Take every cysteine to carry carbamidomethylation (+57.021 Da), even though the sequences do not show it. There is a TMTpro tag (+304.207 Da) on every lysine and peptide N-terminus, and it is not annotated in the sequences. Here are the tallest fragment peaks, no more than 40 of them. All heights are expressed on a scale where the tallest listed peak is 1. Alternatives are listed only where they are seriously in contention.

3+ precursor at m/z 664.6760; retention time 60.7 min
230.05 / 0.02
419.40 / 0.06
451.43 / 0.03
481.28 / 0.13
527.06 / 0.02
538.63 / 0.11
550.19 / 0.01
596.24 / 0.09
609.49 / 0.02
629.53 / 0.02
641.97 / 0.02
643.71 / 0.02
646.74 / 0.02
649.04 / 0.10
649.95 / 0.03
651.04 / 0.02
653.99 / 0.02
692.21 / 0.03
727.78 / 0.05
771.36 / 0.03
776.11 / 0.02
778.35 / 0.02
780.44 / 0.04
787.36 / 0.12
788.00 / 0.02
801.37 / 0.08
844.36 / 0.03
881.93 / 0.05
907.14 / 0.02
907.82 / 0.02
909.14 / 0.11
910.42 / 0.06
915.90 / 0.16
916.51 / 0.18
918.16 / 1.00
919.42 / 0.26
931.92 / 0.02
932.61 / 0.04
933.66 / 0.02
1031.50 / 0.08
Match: none found
Measured neutral mass: 1991.006 Da

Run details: Material from Mus musculus was analysed. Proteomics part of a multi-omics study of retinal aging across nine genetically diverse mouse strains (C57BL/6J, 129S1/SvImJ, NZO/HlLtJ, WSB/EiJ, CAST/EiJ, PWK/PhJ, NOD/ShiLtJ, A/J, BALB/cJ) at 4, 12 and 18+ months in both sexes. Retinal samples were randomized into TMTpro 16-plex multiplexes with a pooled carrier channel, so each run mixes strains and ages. Conditions of this sample: material: retina; mixed conditions: nine mouse strains at 4, 12 and 18 months, both sexes, plus pooled carrier channel. enzyme=trypsin. Data were collected with CID fragmentation on Orbitrap Eclipse. MS2 resolution: low (0.5 m/z tolerance).